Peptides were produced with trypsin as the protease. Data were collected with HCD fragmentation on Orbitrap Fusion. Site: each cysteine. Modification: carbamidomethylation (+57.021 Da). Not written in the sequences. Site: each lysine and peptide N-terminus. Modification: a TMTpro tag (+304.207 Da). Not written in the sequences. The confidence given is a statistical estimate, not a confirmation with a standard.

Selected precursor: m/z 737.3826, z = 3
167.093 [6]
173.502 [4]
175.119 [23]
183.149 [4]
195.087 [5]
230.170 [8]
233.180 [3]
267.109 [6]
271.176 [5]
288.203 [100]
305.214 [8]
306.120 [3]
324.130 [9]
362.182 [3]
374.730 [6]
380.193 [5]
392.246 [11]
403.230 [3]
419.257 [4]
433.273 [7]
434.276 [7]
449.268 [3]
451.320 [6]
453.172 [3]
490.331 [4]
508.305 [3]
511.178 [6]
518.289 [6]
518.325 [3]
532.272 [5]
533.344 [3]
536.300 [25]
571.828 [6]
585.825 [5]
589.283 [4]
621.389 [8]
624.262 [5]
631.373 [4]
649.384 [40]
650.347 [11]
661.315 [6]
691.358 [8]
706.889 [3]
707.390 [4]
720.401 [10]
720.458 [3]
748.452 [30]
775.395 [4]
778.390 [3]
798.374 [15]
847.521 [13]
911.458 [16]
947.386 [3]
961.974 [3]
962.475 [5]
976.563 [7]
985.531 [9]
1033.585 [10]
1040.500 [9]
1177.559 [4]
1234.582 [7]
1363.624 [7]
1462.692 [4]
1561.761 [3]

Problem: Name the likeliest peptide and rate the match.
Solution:
1. SGSIVVEGHELHEEDIR, secure, 99%

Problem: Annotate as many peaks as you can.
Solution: [(175.119, "y1"), (288.203, "y2"), (403.230, "y3"), (532.272, "y4"), (661.315, "y5"), (798.374, "y6"), (911.458, "y7"), (1040.500, "y8"), (1177.559, "y9"), (589.283, "y9++"), (1234.582, "y10"), (1363.624, "y11"), (1462.692, "y12"), (1561.761, "y13"), (392.246, "b1"), (449.268, "b2"), (536.300, "b3"), (649.384, "b4"), (748.452, "b5"), (847.521, "b6"), (976.563, "b7"), (1033.585, "b8"), (585.825, "b9++"), (650.347, "b10++"), (706.889, "b11++"), (961.974, "b15++"), (271.176, "y2-NH3"), (518.289, "b3-H2O"), (631.373, "b4-H2O"), (508.305, "a3"), (621.389, "a4"), (720.458, "a5"), (167.093, "internal-GH-CO"), (195.087, "internal-GH"), (267.109, "internal-HE"), (306.120, "internal-EGH-H2O"), (324.130, "internal-EGH"), (362.182, "internal-HEL-H2O"), (380.193, "internal-HEL"), (453.172, "internal-EGHE"), (511.178, "internal-HEED"), (305.214, "tag ion"), (707.390, "b11++ M+1"), (962.475, "b15++ M+1")]